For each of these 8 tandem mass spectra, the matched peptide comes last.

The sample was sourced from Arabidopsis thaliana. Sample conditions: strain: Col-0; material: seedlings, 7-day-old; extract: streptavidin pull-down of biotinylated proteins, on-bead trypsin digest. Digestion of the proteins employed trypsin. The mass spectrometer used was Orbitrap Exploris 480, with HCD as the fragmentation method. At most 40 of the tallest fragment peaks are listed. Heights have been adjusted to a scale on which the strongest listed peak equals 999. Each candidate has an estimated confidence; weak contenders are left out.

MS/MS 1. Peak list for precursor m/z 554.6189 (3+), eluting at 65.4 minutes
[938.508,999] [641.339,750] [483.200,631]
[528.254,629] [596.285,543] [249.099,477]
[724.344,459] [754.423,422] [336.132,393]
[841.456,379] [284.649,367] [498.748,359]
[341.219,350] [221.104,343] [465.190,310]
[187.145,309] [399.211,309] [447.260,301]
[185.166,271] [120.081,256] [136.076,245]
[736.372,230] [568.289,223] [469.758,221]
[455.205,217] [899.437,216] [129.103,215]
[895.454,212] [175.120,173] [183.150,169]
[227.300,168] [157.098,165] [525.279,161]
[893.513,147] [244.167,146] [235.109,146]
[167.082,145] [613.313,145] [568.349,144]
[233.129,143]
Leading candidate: [Gln->pyro-Glu]-QHSFIQPSLIEHSR (prob. 0.99)
Intensity explained: 64%; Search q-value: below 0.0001; Organism: Arabidopsis thaliana
Matched peaks:
y(8): 938.508
y(5): 641.339
b(4): 483.200
y(4): 528.254
b(5): 596.285
b(2): 249.099
b(6): 724.344
y(6): 754.423
b(3): 336.132
y(7): 841.456
a(2): 221.104
b(4)-H2O: 465.190
y(3): 399.211
F immonium: 120.081
a(5): 568.289
y(8)++: 469.758
a(4): 455.205
y(1): 175.120
y(9)-NH3++: 525.279
int SF: 235.109

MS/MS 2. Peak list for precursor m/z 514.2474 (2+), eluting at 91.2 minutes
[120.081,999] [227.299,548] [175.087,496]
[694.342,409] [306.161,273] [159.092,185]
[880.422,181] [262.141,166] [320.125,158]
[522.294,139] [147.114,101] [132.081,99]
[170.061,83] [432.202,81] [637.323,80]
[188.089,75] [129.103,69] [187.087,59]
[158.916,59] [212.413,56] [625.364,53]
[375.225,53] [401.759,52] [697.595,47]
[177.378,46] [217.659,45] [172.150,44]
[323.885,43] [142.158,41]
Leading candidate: FWGDFIDK (prob. 0.99)
Intensity explained: 61%; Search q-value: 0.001
Matched peaks:
F immonium: 120.081
y(6): 694.342
a(2): 306.161
W immonium: 159.092
y(7): 880.422
y(2): 262.141
int GDF: 320.125
y(4): 522.294
y(1): 147.114
y(7)-NH3++: 432.202
y(5): 637.323
y(1)-H2O: 129.103
y(3): 375.225

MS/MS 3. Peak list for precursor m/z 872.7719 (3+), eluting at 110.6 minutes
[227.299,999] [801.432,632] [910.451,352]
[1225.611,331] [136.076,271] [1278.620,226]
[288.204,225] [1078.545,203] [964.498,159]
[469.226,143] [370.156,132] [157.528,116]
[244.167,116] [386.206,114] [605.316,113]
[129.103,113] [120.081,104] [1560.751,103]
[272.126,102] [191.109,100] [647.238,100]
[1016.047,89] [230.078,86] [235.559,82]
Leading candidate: TMHVVNLDPAAEIFNYPVAMDIR (prob. 0.90)
Intensity explained: 62%; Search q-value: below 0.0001
Matched peaks:
y(7): 801.432
b(8): 910.451
y(10): 1225.611
Y immonium: 136.076
b(12): 1278.620
y(2): 288.204
b(10): 1078.545
y(8): 964.498
b(4): 469.226
b(3): 370.156
y(3)-NH3: 386.206
y(5): 605.316
F immonium: 120.081
int AAE: 272.126

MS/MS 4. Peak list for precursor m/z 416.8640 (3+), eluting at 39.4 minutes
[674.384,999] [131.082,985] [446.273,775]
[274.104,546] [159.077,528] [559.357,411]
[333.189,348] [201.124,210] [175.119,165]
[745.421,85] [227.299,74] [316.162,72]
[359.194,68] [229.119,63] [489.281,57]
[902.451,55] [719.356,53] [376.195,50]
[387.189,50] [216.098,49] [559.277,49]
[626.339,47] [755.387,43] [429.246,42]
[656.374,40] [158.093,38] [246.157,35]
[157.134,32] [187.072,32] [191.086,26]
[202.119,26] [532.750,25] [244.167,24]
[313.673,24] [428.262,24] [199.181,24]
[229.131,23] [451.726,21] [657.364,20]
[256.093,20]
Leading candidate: MSQFEHLSNR (prob. 0.90)
Intensity explained: 9%; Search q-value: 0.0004
Matched peaks:
y(1): 175.119
y(4): 489.281
y(7): 902.451
y(3): 376.195
y(9)++: 559.277
y(5): 626.339
y(6): 755.387
y(1)-NH3: 158.093
a(2): 191.086
y(5)++: 313.673
y(7)++: 451.726

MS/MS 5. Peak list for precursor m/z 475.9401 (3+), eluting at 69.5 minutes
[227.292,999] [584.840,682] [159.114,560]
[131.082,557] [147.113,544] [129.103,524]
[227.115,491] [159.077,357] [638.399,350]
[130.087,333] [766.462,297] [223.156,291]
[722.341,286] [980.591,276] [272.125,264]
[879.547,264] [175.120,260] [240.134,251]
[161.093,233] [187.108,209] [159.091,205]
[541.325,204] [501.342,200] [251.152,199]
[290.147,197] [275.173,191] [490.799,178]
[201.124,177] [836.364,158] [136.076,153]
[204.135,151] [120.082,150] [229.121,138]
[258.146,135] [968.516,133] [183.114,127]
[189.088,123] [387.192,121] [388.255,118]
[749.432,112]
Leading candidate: ASVSTTLQHILQK (prob. 0.99)
Intensity explained: 64%; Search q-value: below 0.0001
Matched peaks:
y(10)++: 584.840
int SV-CO: 159.114
a(2): 131.082
y(1): 147.113
y(1)-H2O: 129.103
b(2): 159.077
y(5): 638.399
y(1)-NH3: 130.087
y(6): 766.462
int HI-CO: 223.156
y(8): 980.591
y(7): 879.547
b(3)-H2O: 240.134
int ST-CO: 161.093
int SV: 187.108
y(9)++: 541.325
y(4): 501.342
int HI: 251.152
y(2): 275.173
y(8)++: 490.799
b(3): 258.146
int ST: 189.088
y(3): 388.255
y(6)-NH3: 749.432

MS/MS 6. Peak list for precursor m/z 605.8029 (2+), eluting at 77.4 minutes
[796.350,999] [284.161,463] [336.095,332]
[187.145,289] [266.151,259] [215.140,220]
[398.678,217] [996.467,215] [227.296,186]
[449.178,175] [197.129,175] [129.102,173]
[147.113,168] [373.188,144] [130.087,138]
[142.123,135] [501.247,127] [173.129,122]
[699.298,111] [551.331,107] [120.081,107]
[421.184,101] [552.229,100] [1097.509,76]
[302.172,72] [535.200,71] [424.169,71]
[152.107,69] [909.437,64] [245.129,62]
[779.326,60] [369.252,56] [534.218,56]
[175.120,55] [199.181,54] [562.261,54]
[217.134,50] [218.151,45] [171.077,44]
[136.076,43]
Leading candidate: LTSLPFQQC[Methylthio]K (prob. 0.99)
Intensity explained: 70%; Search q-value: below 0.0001
Matched peaks:
y(6): 796.350
b(3)-H2O: 284.161
a(2): 187.145
b(2): 215.140
y(6)++: 398.678
y(8): 996.467
b(2)-H2O: 197.129
y(1)-H2O: 129.102
y(1): 147.113
int PFQ: 373.188
y(1)-NH3: 130.087
int PFQQ: 501.247
y(5): 699.298
F immonium: 120.081
y(4): 552.229
y(9): 1097.509
b(3): 302.172
y(4)-NH3: 535.200
y(3): 424.169
y(7): 909.437
int PF: 245.129
y(6)-NH3: 779.326
y(4)-H2O: 534.218
int PF-CO: 217.134

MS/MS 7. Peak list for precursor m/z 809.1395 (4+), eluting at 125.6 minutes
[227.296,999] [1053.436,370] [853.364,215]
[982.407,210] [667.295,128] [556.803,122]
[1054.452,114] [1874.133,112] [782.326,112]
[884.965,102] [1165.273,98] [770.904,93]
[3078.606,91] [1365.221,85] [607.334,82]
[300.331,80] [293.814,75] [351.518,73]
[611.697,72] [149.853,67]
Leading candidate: KKIEDAIDQAIEWLDGNQLAEADEFEDK (prob. 0.90)
Intensity explained: 41%; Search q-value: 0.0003
Matched peaks:
y(9): 1053.436
y(7): 853.364
y(8): 982.407
y(5): 667.295
b(10)++: 556.803
y(6): 782.326
b(15)++: 884.965
b(13)++: 770.904

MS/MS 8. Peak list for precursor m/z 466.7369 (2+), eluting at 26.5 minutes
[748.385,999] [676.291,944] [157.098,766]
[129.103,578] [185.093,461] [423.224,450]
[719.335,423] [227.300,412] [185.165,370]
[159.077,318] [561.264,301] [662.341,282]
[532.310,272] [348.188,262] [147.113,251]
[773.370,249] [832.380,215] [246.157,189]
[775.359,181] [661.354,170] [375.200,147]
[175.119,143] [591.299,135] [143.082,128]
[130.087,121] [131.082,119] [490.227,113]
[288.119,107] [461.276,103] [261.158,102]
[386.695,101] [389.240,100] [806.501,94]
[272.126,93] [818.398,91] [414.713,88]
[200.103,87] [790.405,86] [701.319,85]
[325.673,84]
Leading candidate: SPSEALSNK (prob. 0.99)
Intensity explained: 47%; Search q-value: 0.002
Matched peaks:
y(7): 748.385
a(2): 157.098
y(1)-H2O: 129.103
b(2): 185.093
y(8)++: 423.224
y(5): 532.310
y(3): 348.188
y(1): 147.113
y(6): 661.354
y(1)-NH3: 130.087
int SEA: 288.119
y(4): 461.276
y(2): 261.158
b(3): 272.126
y(8)-NH3++: 414.713